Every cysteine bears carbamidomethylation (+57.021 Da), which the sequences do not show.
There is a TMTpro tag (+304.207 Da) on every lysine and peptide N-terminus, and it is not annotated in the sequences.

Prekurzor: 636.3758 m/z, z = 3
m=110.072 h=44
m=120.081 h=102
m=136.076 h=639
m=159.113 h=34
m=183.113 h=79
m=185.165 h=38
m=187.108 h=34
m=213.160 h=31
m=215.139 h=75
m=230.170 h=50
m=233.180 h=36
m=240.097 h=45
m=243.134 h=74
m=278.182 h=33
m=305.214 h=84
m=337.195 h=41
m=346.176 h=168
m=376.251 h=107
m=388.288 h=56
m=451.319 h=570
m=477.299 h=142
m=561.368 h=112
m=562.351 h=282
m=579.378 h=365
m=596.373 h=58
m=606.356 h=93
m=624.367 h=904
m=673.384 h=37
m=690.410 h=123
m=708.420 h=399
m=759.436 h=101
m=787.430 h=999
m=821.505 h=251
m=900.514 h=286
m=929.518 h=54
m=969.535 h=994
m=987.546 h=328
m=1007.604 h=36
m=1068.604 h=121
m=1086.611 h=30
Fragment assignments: 451.319 = y1 +K; 579.378 = y2 +Q; 708.420 = y3 +E; 821.505 = y4 +L; 1007.604 = y6 +SV; 376.251 = b1 +A; 477.299 = b2 +T; 624.367 = b3 +F; 787.430 = b4 +Y; 900.514 = b5 +L; 987.546 = b6 +S; 1086.611 = b7 +V; 561.368 = y2-H2O; 562.351 = y2-NH3; 690.410 = y3-H2O; 606.356 = b3-H2O; 969.535 = b6-H2O; 1068.604 = b7-H2O; 596.373 = a3; 759.436 = a4; 159.113 = SV-CO internal; 185.165 = VL-CO internal; 187.108 = SV internal; 213.160 = VL internal; 215.139 = LE-CO internal; 243.134 = LE internal; 120.081 = immonium F; 136.076 = immonium Y; 305.214 = cleaved tag
Putative IDs:
1) ATFYLSVLEQK, confident, 99%
Precursor error: -0.3 ppm; Explained intensity: 92%; Cleavages seen: 10 of 10; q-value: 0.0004; Protein match: Coatomer subunit gamma (COPG1, A0A9F5N478); Organism: Python bivittatus; Neutral mass: 1906.106 Da; Stretches of unproven order: none

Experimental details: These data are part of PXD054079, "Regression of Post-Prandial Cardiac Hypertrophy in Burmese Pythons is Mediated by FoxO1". The sample was prepared from Python bivittatus. Conditions of this sample: material: heart ventricle tissue; mixed: pooled feeding timepoints (TMT multiplex). The protease used was trypsin. Tandem mass spectra were obtained on Q Exactive HF-X. Processing: isotope clusters collapsed and converted to charge 1; other peaks left as measured.